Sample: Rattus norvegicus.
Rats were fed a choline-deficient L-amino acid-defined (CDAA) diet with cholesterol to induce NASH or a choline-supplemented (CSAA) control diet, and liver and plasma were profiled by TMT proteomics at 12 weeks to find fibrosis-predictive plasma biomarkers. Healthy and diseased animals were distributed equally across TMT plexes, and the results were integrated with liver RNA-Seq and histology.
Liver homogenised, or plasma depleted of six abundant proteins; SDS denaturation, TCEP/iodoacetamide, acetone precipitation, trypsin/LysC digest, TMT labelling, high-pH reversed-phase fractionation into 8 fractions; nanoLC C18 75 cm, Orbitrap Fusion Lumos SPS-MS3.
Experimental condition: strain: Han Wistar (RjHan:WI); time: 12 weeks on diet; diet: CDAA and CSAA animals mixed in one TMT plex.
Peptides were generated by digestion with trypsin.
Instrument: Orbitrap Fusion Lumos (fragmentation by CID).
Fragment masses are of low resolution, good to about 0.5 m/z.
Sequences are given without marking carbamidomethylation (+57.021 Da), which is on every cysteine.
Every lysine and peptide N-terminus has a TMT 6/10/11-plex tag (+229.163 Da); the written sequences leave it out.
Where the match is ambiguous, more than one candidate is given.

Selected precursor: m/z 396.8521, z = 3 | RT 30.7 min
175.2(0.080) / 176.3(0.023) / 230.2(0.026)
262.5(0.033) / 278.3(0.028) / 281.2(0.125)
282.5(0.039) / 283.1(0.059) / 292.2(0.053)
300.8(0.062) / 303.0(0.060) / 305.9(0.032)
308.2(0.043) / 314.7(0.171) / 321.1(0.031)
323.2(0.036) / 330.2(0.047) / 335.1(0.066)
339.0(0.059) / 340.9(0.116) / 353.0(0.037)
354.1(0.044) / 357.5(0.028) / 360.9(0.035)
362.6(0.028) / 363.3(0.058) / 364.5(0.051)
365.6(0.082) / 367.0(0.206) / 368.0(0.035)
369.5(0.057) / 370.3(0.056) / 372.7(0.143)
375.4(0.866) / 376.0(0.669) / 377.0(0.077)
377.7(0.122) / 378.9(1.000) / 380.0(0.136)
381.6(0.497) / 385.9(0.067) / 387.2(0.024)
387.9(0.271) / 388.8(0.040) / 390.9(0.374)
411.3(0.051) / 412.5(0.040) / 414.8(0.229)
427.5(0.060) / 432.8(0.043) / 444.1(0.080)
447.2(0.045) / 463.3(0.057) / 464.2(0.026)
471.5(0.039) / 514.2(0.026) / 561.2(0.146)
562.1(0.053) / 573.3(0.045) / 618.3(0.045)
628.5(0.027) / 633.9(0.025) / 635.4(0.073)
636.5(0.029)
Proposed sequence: HM[+15.9949]NPECR [90%] or PEGDPECR [5%]
The fragments do not clearly separate these candidates.
Elemental formula: C44[13C]4H78N15[15N]O15S2
Error: -2.8 ppm
Share of listed intensity explained: 17%
Cleavages seen: 5 of 6
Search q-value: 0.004
Precursor neutral mass: 1187.534 Da
Assignments (first sequence): 175.2 (y1) | 335.1 (y2) | 561.2 (y4) | 281.2 (y4++) | 367.0 (b1) | 514.2 (b2) | 314.7 (b3++) | 390.9 (precursor-H2O+++) | 368.0 (b1 13C) | 562.1 (y4 13C)